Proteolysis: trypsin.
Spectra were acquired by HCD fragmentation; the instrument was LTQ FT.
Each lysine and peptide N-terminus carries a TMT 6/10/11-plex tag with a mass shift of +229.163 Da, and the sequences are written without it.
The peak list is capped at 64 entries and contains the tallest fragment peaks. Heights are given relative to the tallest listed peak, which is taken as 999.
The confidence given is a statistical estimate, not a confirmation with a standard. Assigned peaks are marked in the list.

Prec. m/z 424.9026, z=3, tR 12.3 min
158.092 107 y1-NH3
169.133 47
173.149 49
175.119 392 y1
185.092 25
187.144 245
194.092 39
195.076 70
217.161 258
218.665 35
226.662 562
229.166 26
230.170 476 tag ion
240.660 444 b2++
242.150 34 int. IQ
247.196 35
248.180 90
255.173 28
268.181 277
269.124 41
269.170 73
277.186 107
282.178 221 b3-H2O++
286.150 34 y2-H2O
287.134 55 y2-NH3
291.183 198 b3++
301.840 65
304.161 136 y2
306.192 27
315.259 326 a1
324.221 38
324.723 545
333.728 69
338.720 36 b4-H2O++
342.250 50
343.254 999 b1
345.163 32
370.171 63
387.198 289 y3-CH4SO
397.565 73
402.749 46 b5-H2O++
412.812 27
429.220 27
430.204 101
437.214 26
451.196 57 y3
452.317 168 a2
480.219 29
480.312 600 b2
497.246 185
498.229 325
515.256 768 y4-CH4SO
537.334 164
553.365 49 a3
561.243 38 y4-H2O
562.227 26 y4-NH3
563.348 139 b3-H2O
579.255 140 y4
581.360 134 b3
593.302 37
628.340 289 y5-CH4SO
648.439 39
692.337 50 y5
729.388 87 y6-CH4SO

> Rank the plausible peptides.
LHTIQM[Oxidation]ER 99%

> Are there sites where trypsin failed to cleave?
Count: 0.

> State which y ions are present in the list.
y1, y2, y3, y4 and y5.

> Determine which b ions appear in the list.
b1, b2 and b3.

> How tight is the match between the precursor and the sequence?
That is an error of +0.1 ppm, since the calculated m/z is 424.9026.